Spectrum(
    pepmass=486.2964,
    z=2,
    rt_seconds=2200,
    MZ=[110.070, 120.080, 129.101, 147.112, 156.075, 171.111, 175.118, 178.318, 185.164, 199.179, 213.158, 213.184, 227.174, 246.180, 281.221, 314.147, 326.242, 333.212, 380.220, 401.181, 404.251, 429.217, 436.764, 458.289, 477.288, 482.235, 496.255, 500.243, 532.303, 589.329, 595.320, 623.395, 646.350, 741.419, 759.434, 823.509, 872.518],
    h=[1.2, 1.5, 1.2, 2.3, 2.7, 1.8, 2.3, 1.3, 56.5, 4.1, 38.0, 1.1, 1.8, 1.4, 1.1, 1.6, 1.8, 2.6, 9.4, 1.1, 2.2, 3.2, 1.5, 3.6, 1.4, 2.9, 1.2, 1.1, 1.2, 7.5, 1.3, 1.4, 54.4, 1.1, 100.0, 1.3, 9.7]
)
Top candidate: VLLGGQASVK - 0.99
Modified residues: none
Chemical formula: C43H78N12O13
Matched intensity: 91%
Cleavages seen: 9 of 9
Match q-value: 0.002
Cleavage: one end was not made by the enzyme
Residues the ladder does not order: none
Peak labels: 129.101 y1-H2O | 147.112 y1 | 171.111 int(LG) | 185.164 a2 | 199.179 int(LL-CO) | 213.158 b2 | 227.174 int(LL) | 246.180 y2 | 314.147 int(GGQA) | 326.242 b3 | 333.212 y3 | 380.220 y8^2 | 404.251 y4 | 436.764 y9^2 | 477.288 precursor-H2O^2 | 532.303 y5 | 589.329 y6 | 646.350 y7 | 741.419 y8-H2O | 759.434 y8 | 872.518 y9

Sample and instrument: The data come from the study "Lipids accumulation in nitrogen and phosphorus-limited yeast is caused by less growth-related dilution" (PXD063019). Species listed for the study: Yarrowia lipolytica and Rhodotorula toruloides. Conditions of this sample: strain: IFO0880; material: cells; method: label-free data-dependent acquisition, Orbitrap Fusion Lumos. The enzyme used for digestion was trypsin. Method used for fragmentation: HCD.